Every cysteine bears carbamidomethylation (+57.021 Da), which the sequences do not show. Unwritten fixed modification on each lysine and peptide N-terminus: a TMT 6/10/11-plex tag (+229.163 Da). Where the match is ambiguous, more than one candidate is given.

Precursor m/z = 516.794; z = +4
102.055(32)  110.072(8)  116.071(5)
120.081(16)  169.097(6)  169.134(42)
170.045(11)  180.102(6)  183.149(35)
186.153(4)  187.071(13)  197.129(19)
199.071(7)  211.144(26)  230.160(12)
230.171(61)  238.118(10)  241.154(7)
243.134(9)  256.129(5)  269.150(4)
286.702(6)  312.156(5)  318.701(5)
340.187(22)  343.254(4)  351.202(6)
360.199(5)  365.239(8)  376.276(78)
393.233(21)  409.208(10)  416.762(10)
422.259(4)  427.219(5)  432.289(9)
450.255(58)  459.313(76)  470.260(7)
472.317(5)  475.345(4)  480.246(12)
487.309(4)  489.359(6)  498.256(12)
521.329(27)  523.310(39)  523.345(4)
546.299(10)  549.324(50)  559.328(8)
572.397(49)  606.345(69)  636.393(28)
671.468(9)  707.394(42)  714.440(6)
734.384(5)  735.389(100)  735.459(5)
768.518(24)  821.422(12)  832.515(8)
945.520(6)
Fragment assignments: 102.055 [imm E], 169.097 [int(AP)], 169.134 [int(PV-CO)], 183.149 [int(PL-CO)], 187.071 [int(GE)], 197.129 [int(PV)], 211.144 [int(PL)], 230.171 [cleaved tag], 238.118 [int(SAP-H2O)], 243.134 [int(LE)], 256.129 [int(SAP)], 286.702 [y3-CH4SO++], 318.701 [y3++], 340.187 [int(EPL)], 365.239 [a1], 376.276 [y1], 393.233 [b1], 416.762 [y5++], 422.259 [a2], 427.219 [int(PLES)], 450.255 [b2], 459.313 [y2-CH4SO], 498.256 [int(PLESA)], 521.329 [a3], 523.310 [y2], 549.324 [b3], 572.397 [y3-CH4SO], 606.345 [b4], 636.393 [y3], 671.468 [y4-CH4SO], 707.394 [a5], 735.389 [b5], 735.459 [y4], 768.518 [y5-CH4SO], 832.515 [y5], 945.520 [b7]
Putative peptide: YGVGEPLESAPVLM[Oxidation]K
Assignment confidence: near certain, 99%
Theoretical neutral mass: 2063.1379 Da | Backbone bonds with an ion: 11 of 14 | Source protein: Titin (Ttn, A2ASS6) | Location: 25588-25602 | Observed mass: 2063.147 Da | Order not fixed by the main ion series: P6-L7, E8-A10

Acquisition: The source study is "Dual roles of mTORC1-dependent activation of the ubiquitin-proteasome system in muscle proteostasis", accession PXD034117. Derived from Mus musculus. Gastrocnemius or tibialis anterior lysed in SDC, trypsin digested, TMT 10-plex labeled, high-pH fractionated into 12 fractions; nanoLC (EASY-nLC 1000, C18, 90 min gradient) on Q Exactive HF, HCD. Sample details: material: skeletal muscle. Protein digestion was performed with trypsin. Instrument = Q Exactive HF.